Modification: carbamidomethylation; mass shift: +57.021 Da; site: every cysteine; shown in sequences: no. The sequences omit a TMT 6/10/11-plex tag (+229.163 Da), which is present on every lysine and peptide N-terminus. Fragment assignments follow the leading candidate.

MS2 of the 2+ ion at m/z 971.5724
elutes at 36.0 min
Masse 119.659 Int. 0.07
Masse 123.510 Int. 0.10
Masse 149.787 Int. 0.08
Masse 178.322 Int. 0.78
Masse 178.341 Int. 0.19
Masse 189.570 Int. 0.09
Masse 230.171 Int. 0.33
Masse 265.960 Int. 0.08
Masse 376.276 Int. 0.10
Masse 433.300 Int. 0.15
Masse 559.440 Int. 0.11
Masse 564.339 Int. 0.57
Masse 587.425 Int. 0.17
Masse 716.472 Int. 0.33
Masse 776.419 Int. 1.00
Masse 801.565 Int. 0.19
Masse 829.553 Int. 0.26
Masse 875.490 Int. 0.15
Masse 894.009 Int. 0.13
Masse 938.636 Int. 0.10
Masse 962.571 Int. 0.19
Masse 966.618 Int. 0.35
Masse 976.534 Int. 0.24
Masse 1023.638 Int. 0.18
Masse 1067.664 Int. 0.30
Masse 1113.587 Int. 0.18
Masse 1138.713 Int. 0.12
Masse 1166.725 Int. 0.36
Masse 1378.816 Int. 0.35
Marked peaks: {"230.171": "whole tag", "376.276": "y_1", "433.300": "y_2", "559.440": "a_1", "564.339": "y_3", "587.425": "b_1", "716.472": "b_2", "776.419": "y_5", "801.565": "a_3", "829.553": "b_3", "875.490": "y_6", "962.571": "parent-H2O 2+", "966.618": "b_4", "976.534": "y_7", "1067.664": "b_5", "1113.587": "y_8", "1166.725": "b_6", "1378.816": "b_8"}
Candidate: KEIHTVPDMGK
Chance of being right: 0.99
Chemical formula: C78[13C]12H151N18[15N]3O23S
Precursor error: -1.2 ppm
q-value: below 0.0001
Taxon: Homo sapiens

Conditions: The analysed material came from Homo sapiens. Sample details: material: cultured cells. The proteins were cleaved with trypsin. MS2 spectra: HCD, acquired on Orbitrap Fusion Lumos.